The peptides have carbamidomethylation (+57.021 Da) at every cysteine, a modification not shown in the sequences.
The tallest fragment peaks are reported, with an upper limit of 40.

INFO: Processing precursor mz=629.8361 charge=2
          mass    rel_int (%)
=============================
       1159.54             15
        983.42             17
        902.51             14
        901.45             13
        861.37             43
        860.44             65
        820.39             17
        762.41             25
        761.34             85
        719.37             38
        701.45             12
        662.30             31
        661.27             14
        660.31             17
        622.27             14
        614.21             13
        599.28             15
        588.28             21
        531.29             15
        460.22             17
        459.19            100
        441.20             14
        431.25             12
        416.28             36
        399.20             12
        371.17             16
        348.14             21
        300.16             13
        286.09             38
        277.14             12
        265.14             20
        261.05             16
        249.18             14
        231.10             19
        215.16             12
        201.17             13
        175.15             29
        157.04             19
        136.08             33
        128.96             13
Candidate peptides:
* VGEIVTEDLQR 99%
Chemical formula: C53H91N15O20; Monoisotopic mass: 1257.6565 Da; Intensity explained: 46%; Taxon: Trichodesmium erythraeum; Observed mass: 1257.658 Da; Residues whose order the peaks leave open: L9-Q10
Labelled peaks: 761.34 [y6], 860.44 [y7], 861.37 [y7 isotope], 286.09 [b3], 416.28 [y3], 175.15 [y1], 762.41 [y6 isotope], 157.04 [b2], 660.31 [y5], 371.17 [a4], 599.28 [b6], 1159.54 [y10], 531.29 [y4], 128.96 [a2], 399.20 [b4]

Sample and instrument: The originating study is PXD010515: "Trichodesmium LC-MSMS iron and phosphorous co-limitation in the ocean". The biological material was derived from Trichodesmium erythraeum IMS101. Sample conditions: strain: IMS101. Protease used: trypsin. Tandem mass spectra were obtained on Orbitrap Fusion. Fragment tolerance: 0.5 m/z.